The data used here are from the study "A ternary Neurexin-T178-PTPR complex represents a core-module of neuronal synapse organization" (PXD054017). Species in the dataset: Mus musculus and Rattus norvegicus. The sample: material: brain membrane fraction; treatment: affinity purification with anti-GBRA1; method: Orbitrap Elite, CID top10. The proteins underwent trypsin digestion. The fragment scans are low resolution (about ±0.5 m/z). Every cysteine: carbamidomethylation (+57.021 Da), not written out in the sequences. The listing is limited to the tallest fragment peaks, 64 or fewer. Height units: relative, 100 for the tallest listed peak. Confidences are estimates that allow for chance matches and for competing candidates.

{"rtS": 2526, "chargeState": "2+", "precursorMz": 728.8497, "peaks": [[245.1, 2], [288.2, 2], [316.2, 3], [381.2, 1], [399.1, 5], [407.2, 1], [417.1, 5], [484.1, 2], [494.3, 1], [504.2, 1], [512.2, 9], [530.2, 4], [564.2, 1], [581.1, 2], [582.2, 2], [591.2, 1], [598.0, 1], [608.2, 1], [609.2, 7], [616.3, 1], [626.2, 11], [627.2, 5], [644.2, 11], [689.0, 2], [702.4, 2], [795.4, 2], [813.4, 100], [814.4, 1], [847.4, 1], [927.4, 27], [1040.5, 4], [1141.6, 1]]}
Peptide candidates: {"DEATLNPPDTDIR": "99%"}
Elemental formula: C60H97N17O25 | Calculated mass: 1455.6842 Da | Precursor error: +0.5 ppm | Matched intensity: 84% | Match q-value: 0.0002 | Stretches of unproven order: D1-E2, P7-D9, T10-D11, I12-R13
Fragment matches: {"288.2": "y2+", "504.2": "y4+", "813.4": "y7+", "927.4": "y8+", "1040.5": "y9+", "245.1": "b2+", "316.2": "b3+", "417.1": "b4+", "530.2": "b5+", "644.2": "b6+", "399.1": "b4-H2O+", "512.2": "b5-H2O+", "626.2": "b6-H2O+", "814.4": "y7+ isotope"}